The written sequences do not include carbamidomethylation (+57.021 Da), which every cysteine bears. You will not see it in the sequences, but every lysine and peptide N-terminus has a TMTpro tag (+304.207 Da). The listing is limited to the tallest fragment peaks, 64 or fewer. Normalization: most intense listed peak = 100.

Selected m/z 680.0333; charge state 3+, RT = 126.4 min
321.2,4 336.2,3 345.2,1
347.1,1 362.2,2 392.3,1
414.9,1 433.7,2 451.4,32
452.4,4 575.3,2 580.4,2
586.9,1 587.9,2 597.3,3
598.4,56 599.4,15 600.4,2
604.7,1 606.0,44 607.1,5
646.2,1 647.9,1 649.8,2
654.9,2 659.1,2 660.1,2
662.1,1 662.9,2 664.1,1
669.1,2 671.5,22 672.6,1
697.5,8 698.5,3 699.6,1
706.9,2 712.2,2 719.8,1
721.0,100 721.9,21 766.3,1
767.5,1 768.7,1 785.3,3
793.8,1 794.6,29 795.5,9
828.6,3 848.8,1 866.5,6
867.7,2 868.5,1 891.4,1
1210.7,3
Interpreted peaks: y(1)+ +K (451.4), y(2)+ +F (598.4), y(3)+ +V (697.5), y(4)+ +M (828.6), b(5)+ (866.5), b(8)+ +SQE (1210.7), b(8)++ (606.0), b(9)++ +M (671.5), b(10)++ +V (721.0), b(11)++ +F (794.6), y(1)+ M+1 (452.4), y(2)+ M+1 (599.4), y(3)+ M+1 (698.5), b(5)+ M+1 (867.7)
Peptide call: SPDYVSQEMVFK [confident]
Modifications: only the fixed ones; Calculated monoisotopic mass: 2037.0738 Da; Precursor error: +2.1 ppm; Matched intensity: 77%; Cleavages seen: 5 of 11; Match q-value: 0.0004; Protein: Kinesin-like protein KIF16B (KIF16B, Q96L93); Residues: 69-80; Measured neutral mass: 2037.078 Da; Residues the ladder does not order: S1-V5, S6-E8

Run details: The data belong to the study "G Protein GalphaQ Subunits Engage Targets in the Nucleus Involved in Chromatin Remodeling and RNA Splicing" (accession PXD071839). This one is from Homo sapiens. Conditions of this sample: strain: HEK293A; material: cells; extract: streptavidin pulldown of biotinylated proteins; multiplexed conditions: Galphaq(Q209L)-TurboID, Galphaq(wild type)-TurboID, TurboID-CaaX control. The protease used was trypsin. Acquisition: CID on Orbitrap Fusion. Fragment tolerance: 0.5 m/z.